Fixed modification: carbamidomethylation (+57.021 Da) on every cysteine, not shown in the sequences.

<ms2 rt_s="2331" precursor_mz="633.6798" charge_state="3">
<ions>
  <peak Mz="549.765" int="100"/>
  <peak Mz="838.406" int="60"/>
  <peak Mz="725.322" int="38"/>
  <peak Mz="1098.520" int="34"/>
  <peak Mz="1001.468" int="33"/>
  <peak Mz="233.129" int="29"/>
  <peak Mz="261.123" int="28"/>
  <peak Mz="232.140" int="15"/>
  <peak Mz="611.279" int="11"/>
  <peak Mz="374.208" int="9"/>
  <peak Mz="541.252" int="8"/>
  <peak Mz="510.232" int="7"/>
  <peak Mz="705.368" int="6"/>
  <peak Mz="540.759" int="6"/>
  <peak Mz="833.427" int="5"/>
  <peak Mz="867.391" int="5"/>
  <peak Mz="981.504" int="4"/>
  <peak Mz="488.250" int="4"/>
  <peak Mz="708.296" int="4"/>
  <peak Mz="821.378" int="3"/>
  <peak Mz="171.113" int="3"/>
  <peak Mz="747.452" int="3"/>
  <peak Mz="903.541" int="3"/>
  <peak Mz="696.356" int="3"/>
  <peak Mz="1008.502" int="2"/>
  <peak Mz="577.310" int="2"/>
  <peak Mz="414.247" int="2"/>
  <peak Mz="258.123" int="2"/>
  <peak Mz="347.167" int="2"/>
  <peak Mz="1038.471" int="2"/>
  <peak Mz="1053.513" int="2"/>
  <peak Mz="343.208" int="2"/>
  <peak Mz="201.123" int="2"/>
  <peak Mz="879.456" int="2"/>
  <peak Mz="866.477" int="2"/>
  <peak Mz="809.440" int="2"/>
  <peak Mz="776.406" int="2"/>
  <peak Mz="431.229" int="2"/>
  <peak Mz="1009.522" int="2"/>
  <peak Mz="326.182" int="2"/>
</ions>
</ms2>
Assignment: LNHGVLLVGYGAAGYAPAR
Confidence: strong, 90%
Modifications: none
Order taken from the database: L1-L7, A13-G14, P17-R19
Identified fragments: 326.182 = y3-NH3 | 343.208 = y3 | 414.247 = y4 | 577.310 = y5 | 705.368 = y7 | 747.452 = b7 | 776.406 = y8 | 833.427 = y9 | 903.541 = b9 | 1053.513 = y11

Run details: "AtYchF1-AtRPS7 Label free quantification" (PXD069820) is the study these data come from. The sample was prepared from Arabidopsis thaliana. Experimental condition: material: whole seedlings; time: 11 days old. enzyme=trypsin. Acquisition: HCD on Orbitrap Fusion Lumos.